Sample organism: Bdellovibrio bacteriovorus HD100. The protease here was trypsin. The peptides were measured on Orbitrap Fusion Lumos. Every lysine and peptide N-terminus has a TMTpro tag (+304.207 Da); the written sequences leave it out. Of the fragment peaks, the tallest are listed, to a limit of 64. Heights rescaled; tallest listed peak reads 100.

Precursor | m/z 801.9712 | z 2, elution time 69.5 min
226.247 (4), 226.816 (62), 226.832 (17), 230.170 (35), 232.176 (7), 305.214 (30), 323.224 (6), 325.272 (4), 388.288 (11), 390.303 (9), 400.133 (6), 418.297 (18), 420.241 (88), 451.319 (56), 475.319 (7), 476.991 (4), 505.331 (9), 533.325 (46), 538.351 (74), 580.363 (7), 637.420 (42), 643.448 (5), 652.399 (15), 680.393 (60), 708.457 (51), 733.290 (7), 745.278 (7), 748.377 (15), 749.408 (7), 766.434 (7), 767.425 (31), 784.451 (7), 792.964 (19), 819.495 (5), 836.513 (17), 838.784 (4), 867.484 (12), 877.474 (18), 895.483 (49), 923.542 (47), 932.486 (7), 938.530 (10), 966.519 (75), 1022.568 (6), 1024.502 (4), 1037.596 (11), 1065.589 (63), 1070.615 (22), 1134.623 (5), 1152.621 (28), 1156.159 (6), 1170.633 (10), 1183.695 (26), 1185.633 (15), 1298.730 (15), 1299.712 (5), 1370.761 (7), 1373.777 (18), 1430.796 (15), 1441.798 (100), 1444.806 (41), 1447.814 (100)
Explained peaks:
451.319,y1
538.351,y2
637.420,y3
708.457,y4
836.513,y5
923.542,y6
1070.615,y7
1183.695,y8
420.241,b1
533.325,b2
680.393,b3
767.425,b4
895.483,b5
966.519,b6
1065.589,b7
1152.621,b8
819.495,y5-NH3
749.408,b4-H2O
877.474,b5-H2O
505.331,a2
652.399,a3
867.484,a5
938.530,a6
1037.596,a7
792.964,p-H2O^2
305.214,tag ion
Peptide candidates:
1) DLFSQAVSK: almost certain
Modifications: only the fixed ones
Elemental formula: C60[13C]14H121N13[15N]4O21
Bonds covered: 8 of 8
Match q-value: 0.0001
Source protein: Crp/Fnr family transcriptional regulator (Bd1300, Q6MNF7)
Position in protein: 5-13
Order taken from the database: none